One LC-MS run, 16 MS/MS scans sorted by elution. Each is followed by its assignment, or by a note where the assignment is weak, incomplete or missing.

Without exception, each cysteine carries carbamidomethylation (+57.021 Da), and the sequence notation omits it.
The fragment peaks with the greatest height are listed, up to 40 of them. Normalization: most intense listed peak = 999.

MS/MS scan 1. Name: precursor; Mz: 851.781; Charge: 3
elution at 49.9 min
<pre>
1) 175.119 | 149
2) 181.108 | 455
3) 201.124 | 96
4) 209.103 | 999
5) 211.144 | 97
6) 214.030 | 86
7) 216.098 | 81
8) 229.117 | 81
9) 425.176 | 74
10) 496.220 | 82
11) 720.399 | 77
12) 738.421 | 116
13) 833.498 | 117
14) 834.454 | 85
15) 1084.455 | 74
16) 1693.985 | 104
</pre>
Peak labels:
- y1+ +R, 175.119
- y7+, 834.454
- b2+ +HA, 209.103
- b4+ +TD, 425.176
- b5+ +A, 496.220
- a2+, 181.108
- internal-ID-CO, 201.124
- internal-PL, 211.144
- internal-ID, 229.117
ID: HATDADGKPLIDLQDKTM[Oxidation]GLIQR selected as M+1 60%; alternatively something unlisted 40%
Precursor neutral mass: 2552.321 Da (M+1 peak)

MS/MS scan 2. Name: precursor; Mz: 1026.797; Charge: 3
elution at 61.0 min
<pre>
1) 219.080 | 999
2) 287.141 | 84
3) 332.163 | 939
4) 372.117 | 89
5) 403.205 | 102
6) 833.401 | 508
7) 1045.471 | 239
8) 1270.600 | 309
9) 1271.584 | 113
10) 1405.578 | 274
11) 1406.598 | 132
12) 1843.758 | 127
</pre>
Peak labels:
- y7+, 833.401
- y9+ +PD, 1045.471
- y11+ +PQ, 1270.600
- b2+ +SM, 219.080
- b3+ +I, 332.163
- b4+ +A, 403.205
ID: SMIAPGTAYDDDELGRDPQPDHMSGFVR selected as M+1 60%; alternatively something unlisted 40%
Precursor neutral mass: 3077.369 Da (M+1 peak)

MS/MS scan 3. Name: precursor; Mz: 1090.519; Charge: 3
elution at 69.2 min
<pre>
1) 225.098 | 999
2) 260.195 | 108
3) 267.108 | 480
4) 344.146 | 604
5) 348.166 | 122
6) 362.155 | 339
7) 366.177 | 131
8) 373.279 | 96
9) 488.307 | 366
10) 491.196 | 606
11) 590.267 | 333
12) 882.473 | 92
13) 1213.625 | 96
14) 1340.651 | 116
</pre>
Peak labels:
- y2+ +LK, 260.195
- y3+ +I, 373.279
- y4+ +D, 488.307
- y8+, 882.473
- y11+ +TMV, 1213.625
- b2+ +SH, 225.098
- b3+ +H, 362.155
- b4+ +E, 491.196
- b5+ +V, 590.267
- b3-H2O+, 344.146
- internal-HE, 267.108
- internal-HEV-H2O, 348.166
- internal-HEV, 366.177
ID: SHHEVGTGGQQEINYRFDTMVHAADDILK selected as M+1 55%; alternatively SHHEVGTGGQQEIN[Deamidated]YRFDTMVHAADDILK 20%; alternatively SHHEVGTGGQQ[Deamidated]EINYRFDTMVHAADDILK 5%; alternatively SHHEVGTGGQ[Deamidated]QEINYRFDTMVHAADDILK 5%
Precursor neutral mass: 3268.535 Da (M+1 peak)

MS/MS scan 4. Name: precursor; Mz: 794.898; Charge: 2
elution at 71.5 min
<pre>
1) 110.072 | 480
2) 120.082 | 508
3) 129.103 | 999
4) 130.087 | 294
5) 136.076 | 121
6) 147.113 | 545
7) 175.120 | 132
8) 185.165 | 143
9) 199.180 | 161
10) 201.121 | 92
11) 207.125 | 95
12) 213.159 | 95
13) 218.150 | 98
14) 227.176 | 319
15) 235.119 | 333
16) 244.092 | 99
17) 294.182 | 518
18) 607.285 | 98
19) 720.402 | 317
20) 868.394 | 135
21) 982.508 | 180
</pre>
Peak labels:
- y1+ +K, 147.113
- y2+ +F, 294.182
- b6+, 607.285
- b8+ +FN, 868.394
- y1-H2O+, 129.103
- y1-NH3+, 130.087
- internal-PH-CO, 207.125
- internal-PH, 235.119
- immonium H, 110.072
- immonium F, 120.082
ID: DGSPHLFNPETVFK selected as M+1 90%
Molecular formula: C73H106N18O22 | Calculated monoisotopic mass: 1586.7729 Da | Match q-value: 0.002 | Precursor neutral mass: 1587.781 Da (M+1 peak)

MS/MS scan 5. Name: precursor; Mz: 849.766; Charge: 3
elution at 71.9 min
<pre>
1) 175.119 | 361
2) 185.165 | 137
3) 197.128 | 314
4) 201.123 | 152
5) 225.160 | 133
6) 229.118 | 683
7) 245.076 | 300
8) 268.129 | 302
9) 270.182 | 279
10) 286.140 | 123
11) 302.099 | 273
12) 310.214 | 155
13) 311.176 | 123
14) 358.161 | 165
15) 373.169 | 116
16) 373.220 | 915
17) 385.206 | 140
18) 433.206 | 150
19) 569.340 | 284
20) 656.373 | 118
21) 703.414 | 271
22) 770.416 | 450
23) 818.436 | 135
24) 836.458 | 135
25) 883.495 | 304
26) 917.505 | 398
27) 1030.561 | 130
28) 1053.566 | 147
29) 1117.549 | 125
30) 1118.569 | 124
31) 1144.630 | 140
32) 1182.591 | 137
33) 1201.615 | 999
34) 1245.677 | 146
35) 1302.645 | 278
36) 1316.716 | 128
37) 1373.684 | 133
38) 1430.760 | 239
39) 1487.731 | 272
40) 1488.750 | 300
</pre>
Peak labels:
- y7+, 836.458
- y10+ +PHM, 1201.615
- y11+ +T, 1302.645
- y12+ +A, 1373.684
- y13+ +N, 1487.731
- b3+ +GVL, 270.182
- b4+ +D, 385.206
- y7-H2O+, 818.436
- internal-PST-H2O, 268.129
- internal-PST, 286.140
- internal-LDE, 358.161
- internal-PSTF, 433.206
ID: GVLDEPSTFINATPHMTFVRGEK selected as M+1 90%
Molecular formula: C113H176N30O35S | Calculated monoisotopic mass: 2545.2635 Da | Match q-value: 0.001 | Precursor neutral mass: 2546.276 Da (M+1 peak)

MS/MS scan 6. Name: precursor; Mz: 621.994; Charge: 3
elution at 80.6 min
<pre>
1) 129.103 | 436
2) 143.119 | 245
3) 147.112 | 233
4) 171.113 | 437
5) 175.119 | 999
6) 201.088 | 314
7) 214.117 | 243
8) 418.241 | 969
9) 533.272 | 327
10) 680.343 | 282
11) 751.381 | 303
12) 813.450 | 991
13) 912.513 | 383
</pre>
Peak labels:
- y1+ +R, 175.119
- y4+ +AAT, 418.241
- y5+ +D, 533.272
- y6+ +F, 680.343
- y7+ +A, 751.381
- b7+, 813.450
- b8+ +V, 912.513
- internal-VA-CO, 143.119
- internal-VA, 171.113
- internal-AE, 201.088
ID: VVRELSEVAEAFDAATR selected as M+1 90%
Molecular formula: C80H131N23O28 | Calculated monoisotopic mass: 1861.9534 Da | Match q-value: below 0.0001 | Precursor neutral mass: 1862.960 Da (M+1 peak)

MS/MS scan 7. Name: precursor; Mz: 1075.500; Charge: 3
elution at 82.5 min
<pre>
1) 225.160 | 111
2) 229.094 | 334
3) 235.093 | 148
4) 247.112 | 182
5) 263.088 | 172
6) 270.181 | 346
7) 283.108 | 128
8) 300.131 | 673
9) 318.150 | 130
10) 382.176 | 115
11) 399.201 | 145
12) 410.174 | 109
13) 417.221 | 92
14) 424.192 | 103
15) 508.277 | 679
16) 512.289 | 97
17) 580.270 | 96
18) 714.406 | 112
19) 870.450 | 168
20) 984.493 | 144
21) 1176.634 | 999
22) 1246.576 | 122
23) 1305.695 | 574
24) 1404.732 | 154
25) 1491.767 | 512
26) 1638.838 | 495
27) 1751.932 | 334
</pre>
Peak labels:
- y4+, 508.277
- y7+ +PQH, 870.450
- y8+ +N, 984.493
- y10+ +FD, 1246.576
- b3+ +VAV, 270.181
- b4+ +M[Oxidation], 417.221
- b5+ +Y, 580.270
- b4-H2O+, 399.201
- internal-AVM[Oxidation], 318.150
- internal-VM[Oxidation]Y, 410.174
- internal-M[Oxidation]YL, 424.192
ID: VAVM[Oxidation]YLGDFVEHGDVDDVFDNPQHPYTK selected as M+1 90%
Molecular formula: C145H207N35O47S | Calculated monoisotopic mass: 3222.4604 Da | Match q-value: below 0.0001 | Precursor neutral mass: 3223.478 Da (M+1 peak)

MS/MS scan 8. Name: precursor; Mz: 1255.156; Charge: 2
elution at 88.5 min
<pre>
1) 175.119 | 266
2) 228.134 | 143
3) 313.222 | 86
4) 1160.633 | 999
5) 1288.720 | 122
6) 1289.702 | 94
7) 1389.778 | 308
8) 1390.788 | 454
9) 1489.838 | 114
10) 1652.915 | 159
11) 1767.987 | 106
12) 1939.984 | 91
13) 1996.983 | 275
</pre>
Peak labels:
- y1+ +R, 175.119
- y10+, 1160.633
- y11+ +K, 1288.720
- y12+ +T, 1389.778
- b3+ +VAG, 228.134
- y12+ iso1, 1390.788
ID: VAGLTAGGDDYVTKPFSLEEVIAR selected as M+1 60%; alternatively something unlisted 40%
Precursor neutral mass: 2508.297 Da (M+1 peak)

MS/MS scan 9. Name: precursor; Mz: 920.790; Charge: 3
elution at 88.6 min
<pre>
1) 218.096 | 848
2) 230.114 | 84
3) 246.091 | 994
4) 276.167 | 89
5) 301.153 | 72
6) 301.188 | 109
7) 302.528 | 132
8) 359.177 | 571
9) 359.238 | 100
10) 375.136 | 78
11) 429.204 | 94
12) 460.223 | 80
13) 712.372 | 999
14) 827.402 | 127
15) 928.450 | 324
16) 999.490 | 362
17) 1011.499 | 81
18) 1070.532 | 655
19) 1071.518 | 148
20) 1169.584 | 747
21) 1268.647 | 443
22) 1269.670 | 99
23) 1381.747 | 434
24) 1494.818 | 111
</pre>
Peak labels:
- y10+, 1169.584
- y20++, 1071.518
- b2+ +MN, 246.091
- b3+ +E, 375.136
- b19++, 999.490
- a2+, 218.096
ID: MNEKNFEELAAGAALHALSADDERR selected as M+2 55%; alternatively something unlisted 45%
Precursor neutral mass: 2759.348 Da (M+2 peak)

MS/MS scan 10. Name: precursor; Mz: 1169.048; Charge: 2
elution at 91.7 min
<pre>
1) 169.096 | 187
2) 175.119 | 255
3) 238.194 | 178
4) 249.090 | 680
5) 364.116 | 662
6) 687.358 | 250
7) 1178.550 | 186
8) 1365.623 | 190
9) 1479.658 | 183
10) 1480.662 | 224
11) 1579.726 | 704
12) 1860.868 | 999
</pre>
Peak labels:
- y1+ +R, 175.119
- y6+, 687.358
- y11+, 1178.550
- y14+ +DAD, 1479.658
- b2+ +M[Oxidation]T, 249.090
- b3+ +D, 364.116
- internal-PA, 169.096
- y14+ iso1, 1480.662
ID: M[Oxidation]TDLPAIVDADTGFGEPMNVAR selected as M+1 90%
Molecular formula: C99H158N26O35S2 | Calculated monoisotopic mass: 2335.0824 Da | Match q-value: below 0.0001 | Precursor neutral mass: 2336.081 Da (M+1 peak)

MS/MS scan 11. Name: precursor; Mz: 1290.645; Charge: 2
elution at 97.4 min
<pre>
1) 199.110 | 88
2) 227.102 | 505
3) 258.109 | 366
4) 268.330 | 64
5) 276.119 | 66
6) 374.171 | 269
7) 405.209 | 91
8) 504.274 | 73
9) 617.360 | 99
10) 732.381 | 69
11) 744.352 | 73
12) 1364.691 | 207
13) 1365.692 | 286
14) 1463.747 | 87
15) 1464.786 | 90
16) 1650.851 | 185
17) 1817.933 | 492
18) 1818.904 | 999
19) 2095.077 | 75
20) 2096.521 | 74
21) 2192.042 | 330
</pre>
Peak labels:
- y3+ +TER, 405.209
- y4+ +V, 504.274
- y5+ +L, 617.360
- y6+ +D, 732.381
- y12+, 1364.691
- y13+ +V, 1463.747
- y17+, 1817.933
- b3+ +TSS, 276.119
- b3-H2O+, 258.109
- b7-H2O+, 744.352
- internal-PEF, 374.171
- y12+ iso1, 1365.692
ID: TSSLPEFPAGEVSTTETIDLVTER selected as M+1 90%
Molecular formula: C111H179N27O43 | Calculated monoisotopic mass: 2578.2650 Da | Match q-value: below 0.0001 | Precursor neutral mass: 2579.275 Da (M+1 peak)

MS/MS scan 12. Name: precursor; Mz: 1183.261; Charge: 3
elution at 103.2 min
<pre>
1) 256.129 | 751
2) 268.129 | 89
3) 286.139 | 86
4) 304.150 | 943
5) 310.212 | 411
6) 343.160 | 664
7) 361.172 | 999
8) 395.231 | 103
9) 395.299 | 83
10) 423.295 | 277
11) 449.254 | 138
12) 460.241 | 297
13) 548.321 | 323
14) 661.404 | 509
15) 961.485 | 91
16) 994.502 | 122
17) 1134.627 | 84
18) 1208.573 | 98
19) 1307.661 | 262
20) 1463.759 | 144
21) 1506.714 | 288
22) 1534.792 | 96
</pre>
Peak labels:
- y3+ +PTS, 304.150
- y4+ +G, 361.172
- y5+ +V, 460.241
- b4+, 449.254
- b5+ +V, 548.321
- b6+ +L, 661.404
- y3-H2O+, 286.139
- y4-H2O+, 343.160
- internal-GPT, 256.129
- internal-PIV, 310.212
- internal-PIVL, 423.295
ID: THPIVLPTVDVAELGVADRLGLSDEDDEEVGPTS selected as M+2 60%; alternatively something unlisted 40%
Precursor neutral mass: 3546.761 Da (M+2 peak)

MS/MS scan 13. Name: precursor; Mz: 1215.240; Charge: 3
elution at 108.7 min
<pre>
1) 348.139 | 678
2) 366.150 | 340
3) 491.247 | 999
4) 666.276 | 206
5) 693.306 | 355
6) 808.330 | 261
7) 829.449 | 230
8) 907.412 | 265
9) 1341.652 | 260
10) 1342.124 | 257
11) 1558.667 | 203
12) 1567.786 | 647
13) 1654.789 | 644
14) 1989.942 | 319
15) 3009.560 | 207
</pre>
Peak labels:
- y5+, 491.247
- y7+ +SD, 693.306
- y8+ +D, 808.330
- y9+ +V, 907.412
- y16+, 1654.789
- b3+ +FSM, 366.150
- b3-H2O+, 348.139
ID: FSMFSTFIPNSQGAGGSRDVLMGYLAVDSDAGSEK selected as M+2 55%; alternatively something unlisted 45%
Precursor neutral mass: 3642.698 Da (M+2 peak)

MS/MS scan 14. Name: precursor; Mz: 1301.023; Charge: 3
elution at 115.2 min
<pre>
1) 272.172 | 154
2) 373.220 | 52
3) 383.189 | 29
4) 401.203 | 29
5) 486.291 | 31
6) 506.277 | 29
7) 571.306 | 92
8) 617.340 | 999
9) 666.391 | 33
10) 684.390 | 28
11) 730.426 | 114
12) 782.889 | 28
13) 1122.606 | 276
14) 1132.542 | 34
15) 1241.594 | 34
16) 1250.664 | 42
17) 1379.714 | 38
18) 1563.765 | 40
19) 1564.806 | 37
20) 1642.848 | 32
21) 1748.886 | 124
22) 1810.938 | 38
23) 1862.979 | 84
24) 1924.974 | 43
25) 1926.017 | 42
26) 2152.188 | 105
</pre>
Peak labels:
- y2+ +PR, 272.172
- y3+ +T, 373.220
- y5+ +PF, 617.340
- y6+ +I, 730.426
- y10+, 1122.606
- y11+ +Q, 1250.664
- y16+, 1748.886
- y28++, 1564.806
- b4+, 401.203
- b6+ +LG, 571.306
- b7+ +I, 684.390
- b35++, 1862.979
- b4-H2O+, 383.189
ID: ALESLGISLDAVREQVQDIIGQGQQQPTGHIPFTPR selected as M+2 85%; alternatively something unlisted 15%
Molecular formula: C170H276N50O55 | Calculated monoisotopic mass: 3898.0337 Da | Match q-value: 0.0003 | Precursor neutral mass: 3900.047 Da (M+2 peak)

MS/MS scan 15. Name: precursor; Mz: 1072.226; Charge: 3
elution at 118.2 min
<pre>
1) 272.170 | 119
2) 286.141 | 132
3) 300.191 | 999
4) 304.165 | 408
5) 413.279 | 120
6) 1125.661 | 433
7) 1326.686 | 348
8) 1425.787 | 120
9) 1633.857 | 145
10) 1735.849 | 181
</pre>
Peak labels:
- y11+, 1125.661
- y14+ +GGW, 1425.787
- y16+ +HA, 1633.857
- b3+ +TVV, 300.191
- b4+ +I, 413.279
ID: TVVIAGADAGPDAEEIAHAGGWPLIAEIVSGAR selected as M+1 40%; alternatively TVVIAGADAGPDAEELAHAGGWPLIAEIVSGAR selected as M+1 20%; alternatively something unlisted 40%
Precursor neutral mass: 3213.656 Da (M+1 peak)

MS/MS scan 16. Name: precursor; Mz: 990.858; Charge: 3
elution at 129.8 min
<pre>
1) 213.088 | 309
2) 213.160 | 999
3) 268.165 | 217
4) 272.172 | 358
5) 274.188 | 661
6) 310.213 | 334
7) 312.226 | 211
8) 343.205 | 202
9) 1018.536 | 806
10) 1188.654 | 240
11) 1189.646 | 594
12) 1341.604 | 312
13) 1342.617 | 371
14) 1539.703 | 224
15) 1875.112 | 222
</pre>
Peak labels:
- y2+ +VR, 274.188
- b2+ +VL, 213.160
- b3+ +V, 312.226
ID: VLVLQ[Deamidated]TLLWADEVREAAFPALDEDVR selected as M+1 35%; alternatively VLVLQTLLWADEVREAAFPALDEDVR selected as M+2 25%; alternatively something unlisted 40%
Precursor neutral mass: 2969.552 Da (M+1 peak)

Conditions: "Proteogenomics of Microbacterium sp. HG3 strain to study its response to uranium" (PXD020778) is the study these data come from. The sample material stems from Microbacterium sp. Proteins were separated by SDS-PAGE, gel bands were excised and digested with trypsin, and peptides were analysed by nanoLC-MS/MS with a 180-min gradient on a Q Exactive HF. The sample: strain: HG3. The protease here was trypsin. Instrument | Q Exactive HF.